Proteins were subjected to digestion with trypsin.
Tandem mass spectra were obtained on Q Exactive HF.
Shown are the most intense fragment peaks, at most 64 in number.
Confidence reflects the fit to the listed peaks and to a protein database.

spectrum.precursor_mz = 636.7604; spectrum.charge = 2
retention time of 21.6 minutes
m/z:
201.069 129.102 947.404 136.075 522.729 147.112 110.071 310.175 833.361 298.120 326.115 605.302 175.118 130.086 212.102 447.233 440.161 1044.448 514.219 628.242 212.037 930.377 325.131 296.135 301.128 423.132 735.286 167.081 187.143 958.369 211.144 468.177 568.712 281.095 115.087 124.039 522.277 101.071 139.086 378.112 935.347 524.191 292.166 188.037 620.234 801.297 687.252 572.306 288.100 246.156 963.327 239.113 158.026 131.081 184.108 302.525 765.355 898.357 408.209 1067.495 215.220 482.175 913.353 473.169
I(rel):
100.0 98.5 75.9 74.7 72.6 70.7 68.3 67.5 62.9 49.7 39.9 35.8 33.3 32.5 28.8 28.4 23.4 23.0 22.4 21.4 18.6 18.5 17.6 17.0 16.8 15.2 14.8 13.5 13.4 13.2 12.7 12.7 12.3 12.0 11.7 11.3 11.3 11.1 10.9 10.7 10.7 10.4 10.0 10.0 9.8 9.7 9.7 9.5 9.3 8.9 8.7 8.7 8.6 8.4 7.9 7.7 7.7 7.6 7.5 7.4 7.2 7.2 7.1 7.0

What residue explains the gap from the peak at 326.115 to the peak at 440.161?
The separation is 114.046, consistent with asparagine (N) at residue mass 114.043.

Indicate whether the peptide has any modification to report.
Yes; N-ethylmaleimide on C1 and N-ethylmaleimide on C4.

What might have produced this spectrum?
C[Nethylmaleimide]PNC[Nethylmaleimide]GTHYK 0.99

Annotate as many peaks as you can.
110.071: imm(H); 129.102: y1-H2O; 130.086: y1-NH3; 136.075: imm(Y); 147.112: y1; 184.108: internal-PN-CO; 201.069: a1; 212.102: internal-PN; 239.113: internal-TH; 292.166: y2-H2O; 296.135: internal-GTH; 298.120: a2; 301.128: internal-HY; 310.175: y2; 326.115: b2; 423.132: b3-NH3; 440.161: b3; 447.233: y3; 473.169: b7-H2O²⁺; 482.175: b7²⁺; 514.219: y8-NH3²⁺; 522.729: y8²⁺; 524.191: internal-C[Nethylmaleimide]GTH; 605.302: y5; 628.242: p-NH3²⁺; 735.286: internal-PNC[Nethylmaleimide]GTH; 833.361: y6; 930.377: y7-NH3; 947.404: y7; 1044.448: y8

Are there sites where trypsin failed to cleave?
Missed cleavages: none.

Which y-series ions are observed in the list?
y1, y2, y3, y5, y6, y7 and y8.

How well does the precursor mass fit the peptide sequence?
Error -0.1 ppm vs. calculated m/z 636.7604.

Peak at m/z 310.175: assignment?
The signal at m/z 310.175 is annotated y2: the last 2 residues (YK), charge 1+.